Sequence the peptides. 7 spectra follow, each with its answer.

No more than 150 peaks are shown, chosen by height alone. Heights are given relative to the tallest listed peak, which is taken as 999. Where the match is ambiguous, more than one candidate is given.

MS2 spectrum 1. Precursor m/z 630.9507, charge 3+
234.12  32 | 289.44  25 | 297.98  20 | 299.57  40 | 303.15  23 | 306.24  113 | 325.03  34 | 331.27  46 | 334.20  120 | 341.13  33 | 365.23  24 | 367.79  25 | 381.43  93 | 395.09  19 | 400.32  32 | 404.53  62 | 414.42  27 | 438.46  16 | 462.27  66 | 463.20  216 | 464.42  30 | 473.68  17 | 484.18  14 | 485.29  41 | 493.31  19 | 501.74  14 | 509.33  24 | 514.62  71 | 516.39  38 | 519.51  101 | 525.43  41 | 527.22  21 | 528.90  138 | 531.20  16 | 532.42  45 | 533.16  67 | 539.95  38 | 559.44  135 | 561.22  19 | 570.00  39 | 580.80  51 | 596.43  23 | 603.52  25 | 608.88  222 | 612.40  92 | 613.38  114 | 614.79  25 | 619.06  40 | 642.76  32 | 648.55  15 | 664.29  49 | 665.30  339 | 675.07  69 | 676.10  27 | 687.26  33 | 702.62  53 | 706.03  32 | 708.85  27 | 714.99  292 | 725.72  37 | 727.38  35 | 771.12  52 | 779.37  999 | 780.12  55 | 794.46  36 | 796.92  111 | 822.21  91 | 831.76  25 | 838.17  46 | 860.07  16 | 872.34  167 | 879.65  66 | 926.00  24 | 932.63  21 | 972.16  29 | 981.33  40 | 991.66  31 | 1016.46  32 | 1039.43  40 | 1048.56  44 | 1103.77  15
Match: FWEVIC[Carbamidomethyl]DEHGVDATGR - 0.99
Modified residues: carbamidomethylation on C6
Molecular formula: C82H119N23O27S
Precursor mass error: -3.4 ppm
Share of listed intensity explained: 49%
Bond coverage: 6 of 15
Matched peaks: y5 (519.51), y10^2+ (528.90), y12^2+ (665.30), y13^2+ (714.99), y14^2+ (779.37), y15^2+ (872.34), b2 (334.20), b3 (463.20), a2 (306.24), y11^2+ or b9^2+ (608.88)

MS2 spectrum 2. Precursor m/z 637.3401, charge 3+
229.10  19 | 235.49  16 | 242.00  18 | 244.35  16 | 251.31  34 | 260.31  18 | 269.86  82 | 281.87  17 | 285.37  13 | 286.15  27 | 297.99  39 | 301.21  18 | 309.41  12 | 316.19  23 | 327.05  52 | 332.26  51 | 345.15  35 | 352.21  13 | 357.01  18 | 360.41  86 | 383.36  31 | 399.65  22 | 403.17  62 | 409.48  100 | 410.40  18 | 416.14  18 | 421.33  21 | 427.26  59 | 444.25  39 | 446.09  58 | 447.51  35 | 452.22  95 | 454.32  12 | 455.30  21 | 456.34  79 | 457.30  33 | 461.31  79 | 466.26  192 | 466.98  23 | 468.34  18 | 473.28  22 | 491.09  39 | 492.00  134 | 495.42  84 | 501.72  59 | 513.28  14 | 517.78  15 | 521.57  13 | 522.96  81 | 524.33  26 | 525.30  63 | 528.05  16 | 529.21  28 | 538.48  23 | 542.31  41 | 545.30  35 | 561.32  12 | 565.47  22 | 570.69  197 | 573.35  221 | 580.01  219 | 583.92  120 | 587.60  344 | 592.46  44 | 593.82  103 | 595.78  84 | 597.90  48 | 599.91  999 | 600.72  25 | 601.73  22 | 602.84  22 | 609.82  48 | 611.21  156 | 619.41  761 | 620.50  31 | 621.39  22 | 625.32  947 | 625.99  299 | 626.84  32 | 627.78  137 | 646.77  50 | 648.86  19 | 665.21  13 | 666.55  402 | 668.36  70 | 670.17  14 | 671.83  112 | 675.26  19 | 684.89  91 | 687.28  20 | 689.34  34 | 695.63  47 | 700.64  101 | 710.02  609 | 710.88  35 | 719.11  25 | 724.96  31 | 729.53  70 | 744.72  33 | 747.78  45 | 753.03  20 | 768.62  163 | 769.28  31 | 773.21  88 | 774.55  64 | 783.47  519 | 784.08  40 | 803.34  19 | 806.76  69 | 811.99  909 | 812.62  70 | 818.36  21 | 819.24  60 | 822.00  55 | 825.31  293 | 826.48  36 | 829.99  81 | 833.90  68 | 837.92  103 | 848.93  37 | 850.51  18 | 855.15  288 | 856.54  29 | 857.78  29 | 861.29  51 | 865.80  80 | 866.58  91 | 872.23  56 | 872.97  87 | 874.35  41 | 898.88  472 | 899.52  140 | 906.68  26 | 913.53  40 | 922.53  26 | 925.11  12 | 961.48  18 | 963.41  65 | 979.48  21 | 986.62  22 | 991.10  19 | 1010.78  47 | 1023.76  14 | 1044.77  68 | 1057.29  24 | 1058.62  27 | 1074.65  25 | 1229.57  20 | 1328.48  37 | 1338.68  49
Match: [Acetyl]-ASSGFSWTLPDHPKLPK - 0.99
Modified residues: acetylation on the N-terminus
Molecular formula: C89H132N22O25
Precursor mass error: +13.1 ppm
Share of listed intensity explained: 41%
Bond coverage: 11 of 16
Matched peaks: y6^2+ (360.41), y8^2+ (466.26), y9 (1044.77), y10^2+ (573.35), y11^2+ (666.55), y12^2+ (710.02), y13^2+ (783.47), y14^2+ (811.99), y15^3+ (570.69), y16^2+ (898.88), y16^3+ (599.91), b4 (345.15), b5 (492.00), b8 (866.58), b9 (979.48), b12 (1328.48), b11-18^2+ (587.60), b14-18^2+ (768.62), y9^2+ or y13^3+ (522.96)

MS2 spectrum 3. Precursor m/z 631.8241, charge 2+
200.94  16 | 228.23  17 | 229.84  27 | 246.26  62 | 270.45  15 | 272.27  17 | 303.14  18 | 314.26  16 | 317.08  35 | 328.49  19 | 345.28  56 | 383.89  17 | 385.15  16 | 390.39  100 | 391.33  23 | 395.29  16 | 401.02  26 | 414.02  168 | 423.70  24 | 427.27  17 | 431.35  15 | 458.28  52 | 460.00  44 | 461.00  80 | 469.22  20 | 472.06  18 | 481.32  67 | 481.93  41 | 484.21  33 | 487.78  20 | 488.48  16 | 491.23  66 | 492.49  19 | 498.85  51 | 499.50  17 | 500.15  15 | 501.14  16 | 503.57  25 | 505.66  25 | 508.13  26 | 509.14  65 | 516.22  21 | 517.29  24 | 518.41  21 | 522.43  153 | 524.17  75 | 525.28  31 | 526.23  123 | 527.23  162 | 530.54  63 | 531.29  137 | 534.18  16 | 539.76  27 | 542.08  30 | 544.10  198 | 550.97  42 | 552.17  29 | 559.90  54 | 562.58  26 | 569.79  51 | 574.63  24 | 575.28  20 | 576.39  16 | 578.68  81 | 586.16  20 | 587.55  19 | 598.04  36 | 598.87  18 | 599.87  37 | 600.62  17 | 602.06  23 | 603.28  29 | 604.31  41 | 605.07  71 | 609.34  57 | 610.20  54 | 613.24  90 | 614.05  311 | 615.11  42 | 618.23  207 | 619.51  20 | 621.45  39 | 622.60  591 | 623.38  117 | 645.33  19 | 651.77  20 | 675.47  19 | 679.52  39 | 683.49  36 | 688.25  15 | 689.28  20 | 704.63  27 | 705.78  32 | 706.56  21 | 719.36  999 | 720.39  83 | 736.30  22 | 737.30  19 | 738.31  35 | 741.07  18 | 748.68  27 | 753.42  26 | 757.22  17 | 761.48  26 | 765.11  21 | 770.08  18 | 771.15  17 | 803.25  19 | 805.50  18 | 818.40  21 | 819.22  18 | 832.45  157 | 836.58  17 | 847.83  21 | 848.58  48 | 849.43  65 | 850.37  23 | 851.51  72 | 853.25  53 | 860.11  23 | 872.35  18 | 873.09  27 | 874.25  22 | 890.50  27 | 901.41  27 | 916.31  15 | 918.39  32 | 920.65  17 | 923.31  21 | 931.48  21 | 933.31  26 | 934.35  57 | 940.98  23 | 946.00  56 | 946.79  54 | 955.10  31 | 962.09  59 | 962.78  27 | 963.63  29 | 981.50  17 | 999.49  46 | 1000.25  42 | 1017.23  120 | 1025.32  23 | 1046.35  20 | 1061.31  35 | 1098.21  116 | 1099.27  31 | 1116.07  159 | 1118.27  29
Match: GSGDNITC[Carbamidomethyl]IVVK - 0.99
Modified residues: carbamidomethylation on C8
Molecular formula: C52H91N15O19S
Precursor mass error: +0.0 ppm
Share of listed intensity explained: 42%
Bond coverage: 8 of 11
Matched peaks: y3 (345.28), y4 (458.28), y5 (618.23), y6 (719.36), y7 (832.45), y9^2+ (531.29), b4 (317.08), b6 (544.10), b9 (918.39), b10 (1017.23), y9-18^2+ (522.43), b5-17 (414.02), b6-18 (526.23), b6-17 (527.23), b11-18 (1098.21), precursor-18^2+ (622.60), y6 isotope (720.39)

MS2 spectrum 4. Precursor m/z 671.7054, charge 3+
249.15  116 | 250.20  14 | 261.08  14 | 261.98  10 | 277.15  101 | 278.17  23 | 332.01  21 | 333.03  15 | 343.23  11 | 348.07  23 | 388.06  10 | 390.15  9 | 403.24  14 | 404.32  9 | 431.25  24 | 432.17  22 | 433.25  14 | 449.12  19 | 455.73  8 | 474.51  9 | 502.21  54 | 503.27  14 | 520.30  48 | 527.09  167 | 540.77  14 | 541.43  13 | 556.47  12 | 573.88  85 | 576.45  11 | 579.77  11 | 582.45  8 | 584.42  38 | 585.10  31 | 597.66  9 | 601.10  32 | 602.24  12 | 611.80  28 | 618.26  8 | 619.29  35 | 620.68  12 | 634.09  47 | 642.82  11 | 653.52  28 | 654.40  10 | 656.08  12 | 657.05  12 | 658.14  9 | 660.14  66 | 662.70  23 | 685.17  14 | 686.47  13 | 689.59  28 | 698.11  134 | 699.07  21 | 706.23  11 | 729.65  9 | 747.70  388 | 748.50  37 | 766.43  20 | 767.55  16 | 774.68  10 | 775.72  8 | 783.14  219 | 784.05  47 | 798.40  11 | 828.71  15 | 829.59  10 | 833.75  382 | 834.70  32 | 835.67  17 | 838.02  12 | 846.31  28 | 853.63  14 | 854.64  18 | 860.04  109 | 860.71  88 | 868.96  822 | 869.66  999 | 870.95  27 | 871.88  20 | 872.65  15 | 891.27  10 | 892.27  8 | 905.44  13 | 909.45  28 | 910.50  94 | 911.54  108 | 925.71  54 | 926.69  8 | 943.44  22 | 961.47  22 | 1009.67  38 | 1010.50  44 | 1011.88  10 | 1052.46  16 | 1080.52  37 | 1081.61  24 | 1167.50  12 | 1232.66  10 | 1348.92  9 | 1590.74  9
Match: YLATAVQVDPERPVLVDK - 0.99
Modified residues: none
Molecular formula: C91H149N23O28
Precursor mass error: +0.1 ppm
Share of listed intensity explained: 53%
Bond coverage: 8 of 17
Matched peaks: y9^2+ (527.09), y10^2+ (584.42), y11^2+ (634.09), y12^2+ (698.11), y13^2+ (747.70), y14^2+ (783.14), y15^2+ (833.75), y16^2+ (868.96), b2 (277.15), b3 (348.07), b5 (520.30), b6 (619.29), b8 (846.31), b9 (961.47), y6-17 (653.52), y16-18^2+ (860.04), y16-18^3+ (573.88), b4-18 (431.25), b5-18 (502.21), b9-18 (943.44), a2 (249.15), b5-18 isotope (503.27), y6-17 isotope (654.40)

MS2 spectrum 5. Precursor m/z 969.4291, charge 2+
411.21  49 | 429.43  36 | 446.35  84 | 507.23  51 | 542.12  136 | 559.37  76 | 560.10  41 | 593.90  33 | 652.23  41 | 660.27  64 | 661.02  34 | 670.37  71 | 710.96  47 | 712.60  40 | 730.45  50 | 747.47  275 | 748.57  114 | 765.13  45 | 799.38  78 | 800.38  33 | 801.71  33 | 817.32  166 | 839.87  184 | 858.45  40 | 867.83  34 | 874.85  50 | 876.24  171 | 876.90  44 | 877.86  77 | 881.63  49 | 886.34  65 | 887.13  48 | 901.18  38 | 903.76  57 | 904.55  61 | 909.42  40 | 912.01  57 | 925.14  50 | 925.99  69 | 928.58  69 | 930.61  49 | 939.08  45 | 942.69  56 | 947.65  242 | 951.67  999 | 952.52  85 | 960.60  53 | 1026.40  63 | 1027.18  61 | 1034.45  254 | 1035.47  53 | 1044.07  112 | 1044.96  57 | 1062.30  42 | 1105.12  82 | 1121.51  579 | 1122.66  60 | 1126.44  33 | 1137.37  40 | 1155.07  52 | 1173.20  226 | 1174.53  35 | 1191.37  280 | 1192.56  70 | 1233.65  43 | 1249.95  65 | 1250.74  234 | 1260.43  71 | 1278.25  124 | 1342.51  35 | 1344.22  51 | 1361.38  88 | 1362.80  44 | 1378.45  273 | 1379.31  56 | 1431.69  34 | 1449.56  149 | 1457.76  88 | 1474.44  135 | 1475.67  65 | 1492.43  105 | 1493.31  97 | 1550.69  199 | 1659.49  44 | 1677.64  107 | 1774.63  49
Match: DGSQTAQESSAESTLGQNK - 0.99
Modified residues: none
Molecular formula: C75H124N24O36
Precursor mass error: -9.0 ppm
Share of listed intensity explained: 57%
Bond coverage: 15 of 18
Matched peaks: y4 (446.35), y5 (559.37), y7 (747.47), y8 (876.24), y9 (947.65), y10 (1034.45), y11 (1121.51), y12 (1250.74), y13 (1378.45), y14 (1449.56), y15 (1550.69), y16^2+ (839.87), y18^2+ (912.01), b6 (560.10), b8 (817.32), b11 (1062.30), b12 (1191.37), b13 (1278.25), b15 (1492.43), b17 (1677.64), y7-17 (730.45), y8-18 (858.45), y14-18 (1431.69), b6-18 (542.12), b7-18 (670.37), b8-18 (799.38), b9-18 (886.34), b13-18 (1260.43), b14-18 (1361.38), b15-18 (1474.44), b18-17 (1774.63), y7 isotope (748.57), y10 isotope (1035.47), y11 isotope (1122.66), b12 isotope (1192.56), b15 isotope (1493.31)

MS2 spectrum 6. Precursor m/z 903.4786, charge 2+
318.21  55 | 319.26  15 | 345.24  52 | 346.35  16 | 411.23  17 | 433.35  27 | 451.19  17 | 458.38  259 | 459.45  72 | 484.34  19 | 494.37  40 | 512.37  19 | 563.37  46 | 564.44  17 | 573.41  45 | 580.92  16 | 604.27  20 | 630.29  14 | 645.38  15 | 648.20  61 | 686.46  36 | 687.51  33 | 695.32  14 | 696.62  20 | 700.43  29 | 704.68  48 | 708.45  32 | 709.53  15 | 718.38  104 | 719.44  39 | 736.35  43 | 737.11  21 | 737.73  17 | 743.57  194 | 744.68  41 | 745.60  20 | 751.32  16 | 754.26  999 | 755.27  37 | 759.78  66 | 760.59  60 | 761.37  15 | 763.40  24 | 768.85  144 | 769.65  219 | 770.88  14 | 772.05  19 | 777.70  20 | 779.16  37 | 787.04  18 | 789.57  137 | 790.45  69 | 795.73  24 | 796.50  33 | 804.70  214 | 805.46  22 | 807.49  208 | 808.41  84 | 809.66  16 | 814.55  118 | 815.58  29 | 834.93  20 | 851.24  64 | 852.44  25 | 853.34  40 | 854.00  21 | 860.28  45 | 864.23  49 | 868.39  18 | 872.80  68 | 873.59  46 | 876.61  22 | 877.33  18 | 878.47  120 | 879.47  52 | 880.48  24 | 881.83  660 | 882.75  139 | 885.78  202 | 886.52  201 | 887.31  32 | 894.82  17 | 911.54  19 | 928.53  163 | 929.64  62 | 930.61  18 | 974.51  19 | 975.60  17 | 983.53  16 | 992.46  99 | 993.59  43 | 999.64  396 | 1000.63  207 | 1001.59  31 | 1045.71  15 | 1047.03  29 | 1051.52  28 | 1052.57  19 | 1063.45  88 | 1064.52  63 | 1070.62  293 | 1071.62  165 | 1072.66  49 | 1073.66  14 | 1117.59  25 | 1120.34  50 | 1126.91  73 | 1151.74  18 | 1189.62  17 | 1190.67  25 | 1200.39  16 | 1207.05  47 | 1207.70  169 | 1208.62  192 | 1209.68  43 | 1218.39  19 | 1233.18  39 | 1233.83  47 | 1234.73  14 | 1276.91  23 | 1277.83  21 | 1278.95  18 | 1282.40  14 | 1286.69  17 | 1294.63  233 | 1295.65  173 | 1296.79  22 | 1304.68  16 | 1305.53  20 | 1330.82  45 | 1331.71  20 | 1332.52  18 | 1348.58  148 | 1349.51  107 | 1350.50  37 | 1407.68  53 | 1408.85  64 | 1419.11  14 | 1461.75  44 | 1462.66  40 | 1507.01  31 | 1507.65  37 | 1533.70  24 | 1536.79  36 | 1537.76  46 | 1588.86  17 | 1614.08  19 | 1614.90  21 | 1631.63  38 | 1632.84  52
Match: TPAELSHAANAGLDIAVR - 0.99
Modified residues: none
Molecular formula: C77H128N24O26
Precursor mass error: -0.3 ppm
Share of listed intensity explained: 46%
Bond coverage: 13 of 17
Matched peaks: y3 (345.24), y4 (458.38), y5 (573.41), y6 (686.46), y7 (743.57), y8 (814.55), y9 (928.53), y10 (999.64), y11 (1070.62), y12 (1207.70), y13 (1294.63), y15 (1536.79), y15^2+ (768.85), y16^2+ (804.70), b7 (736.35), b8 (807.49), b9 (878.47), b10 (992.46), b11 (1063.45), b14 (1348.58), b15 (1461.75), y8-18 (796.50), y12-17 (1190.67), b5-18 (494.37), b7-18 (718.38), b8-18 (789.57), b17-17 (1614.90), a7 (708.45), y4 isotope (459.45), b7-18 isotope (719.44), y7 isotope (744.68), b8 isotope (808.41), y8 isotope (815.58), b9 isotope (879.47), y9 isotope (929.64), b10 isotope (993.59), y10 isotope (1000.63), b11 isotope (1064.52), y11 isotope (1071.62), y13 isotope (1295.65), b14 isotope (1349.51), b15 isotope (1462.66)

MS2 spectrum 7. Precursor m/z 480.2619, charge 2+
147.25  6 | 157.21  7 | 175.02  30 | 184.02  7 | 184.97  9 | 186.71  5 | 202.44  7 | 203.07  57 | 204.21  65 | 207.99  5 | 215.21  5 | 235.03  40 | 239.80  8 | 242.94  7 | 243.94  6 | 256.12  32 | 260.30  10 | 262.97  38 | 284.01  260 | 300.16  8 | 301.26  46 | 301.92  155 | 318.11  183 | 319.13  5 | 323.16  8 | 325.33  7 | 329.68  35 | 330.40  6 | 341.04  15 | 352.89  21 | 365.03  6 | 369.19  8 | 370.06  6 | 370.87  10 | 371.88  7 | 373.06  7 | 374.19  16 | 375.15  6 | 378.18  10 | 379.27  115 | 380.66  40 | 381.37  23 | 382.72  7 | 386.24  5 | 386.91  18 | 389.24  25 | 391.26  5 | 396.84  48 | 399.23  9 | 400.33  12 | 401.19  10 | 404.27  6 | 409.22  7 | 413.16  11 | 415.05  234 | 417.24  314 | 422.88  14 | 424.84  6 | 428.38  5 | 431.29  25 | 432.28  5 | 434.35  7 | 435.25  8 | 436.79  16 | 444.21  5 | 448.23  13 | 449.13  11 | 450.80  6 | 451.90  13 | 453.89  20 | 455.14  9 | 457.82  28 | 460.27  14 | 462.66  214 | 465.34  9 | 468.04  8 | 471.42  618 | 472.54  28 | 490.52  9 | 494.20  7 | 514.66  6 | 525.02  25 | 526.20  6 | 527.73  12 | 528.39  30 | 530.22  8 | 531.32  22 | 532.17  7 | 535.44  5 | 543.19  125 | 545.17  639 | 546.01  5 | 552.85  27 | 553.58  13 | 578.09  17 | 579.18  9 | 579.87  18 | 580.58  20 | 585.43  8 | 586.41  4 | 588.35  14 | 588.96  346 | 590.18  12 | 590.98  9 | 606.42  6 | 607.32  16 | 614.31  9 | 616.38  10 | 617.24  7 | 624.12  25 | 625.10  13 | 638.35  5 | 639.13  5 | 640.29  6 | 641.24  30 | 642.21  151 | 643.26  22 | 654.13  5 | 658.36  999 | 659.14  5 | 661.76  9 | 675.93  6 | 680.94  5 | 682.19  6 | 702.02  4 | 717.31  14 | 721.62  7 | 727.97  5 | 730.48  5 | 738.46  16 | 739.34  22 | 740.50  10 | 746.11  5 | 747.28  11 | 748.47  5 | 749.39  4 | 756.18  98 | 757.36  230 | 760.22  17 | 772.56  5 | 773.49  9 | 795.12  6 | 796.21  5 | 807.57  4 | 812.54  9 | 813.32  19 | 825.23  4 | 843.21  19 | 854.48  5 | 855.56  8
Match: DSVLQVNGK - 0.99
Modified residues: none
Molecular formula: C40H70N12O15
Precursor mass error: +0.9 ppm
Share of listed intensity explained: 68%
Bond coverage: 6 of 8
Matched peaks: y2 (204.21), y3 (318.11), y4 (417.24), y5 (545.17), y6 (658.36), y6^2+ (329.68), y7 (757.36), y7^2+ (379.27), b2 (203.07), b3 (301.92), b4 (415.05), b5 (543.19), b6 (642.21), b7 (756.18), y6-17 (641.24), b3-18 (284.01), b6-18 (624.12), a2 (175.02), precursor-18^2+ (471.42), y5 isotope (546.01), b6-18 isotope (625.10), b6 isotope (643.26)

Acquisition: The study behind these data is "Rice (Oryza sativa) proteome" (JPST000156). Species: Oryza sativa. Shotgun proteogenomics of undifferentiated cultured rice cells to build a proteome database that maps peptides to the rice genome and finds novel gene features. Tryptic digests were analysed unfractionated or after strong cation exchange or isoelectric focusing fractionation. The protease here was trypsin. The measurements were made on LTQ Orbitrap. Fragment masses are of low resolution, good to about 0.5 m/z.